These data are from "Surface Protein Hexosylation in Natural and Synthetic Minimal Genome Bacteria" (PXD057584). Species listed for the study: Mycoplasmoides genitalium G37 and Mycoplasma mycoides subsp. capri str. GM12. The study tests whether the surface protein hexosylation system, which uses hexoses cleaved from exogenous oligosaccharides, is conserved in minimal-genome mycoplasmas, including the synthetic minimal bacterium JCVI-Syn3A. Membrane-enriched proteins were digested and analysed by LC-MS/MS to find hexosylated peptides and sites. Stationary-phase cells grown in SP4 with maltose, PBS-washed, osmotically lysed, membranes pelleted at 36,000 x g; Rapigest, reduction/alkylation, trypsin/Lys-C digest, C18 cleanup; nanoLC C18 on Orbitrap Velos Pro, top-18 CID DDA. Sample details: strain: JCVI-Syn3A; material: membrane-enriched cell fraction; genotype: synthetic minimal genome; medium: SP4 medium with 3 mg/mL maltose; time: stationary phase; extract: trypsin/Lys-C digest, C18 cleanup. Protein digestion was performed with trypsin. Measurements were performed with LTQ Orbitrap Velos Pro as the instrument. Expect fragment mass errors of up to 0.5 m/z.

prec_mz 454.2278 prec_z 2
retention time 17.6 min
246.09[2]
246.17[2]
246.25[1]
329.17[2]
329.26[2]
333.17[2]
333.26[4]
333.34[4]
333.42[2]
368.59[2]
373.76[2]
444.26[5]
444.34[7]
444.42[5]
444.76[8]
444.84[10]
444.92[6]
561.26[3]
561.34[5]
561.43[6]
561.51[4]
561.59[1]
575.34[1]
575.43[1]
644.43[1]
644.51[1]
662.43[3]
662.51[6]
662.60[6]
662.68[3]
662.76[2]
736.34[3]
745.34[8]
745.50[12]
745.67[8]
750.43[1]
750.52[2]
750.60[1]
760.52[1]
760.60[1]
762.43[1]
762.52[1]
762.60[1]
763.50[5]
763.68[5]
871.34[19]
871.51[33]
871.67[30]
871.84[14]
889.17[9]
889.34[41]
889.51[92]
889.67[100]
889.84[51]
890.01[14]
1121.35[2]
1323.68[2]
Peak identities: 333.26 y(3), 561.43 y(5), 575.43 b(6), 745.50 y(7)-H2O, 763.50 y(7)
Sequence: SGTTLDSAR - likely
Neutral mass: 906.441 Da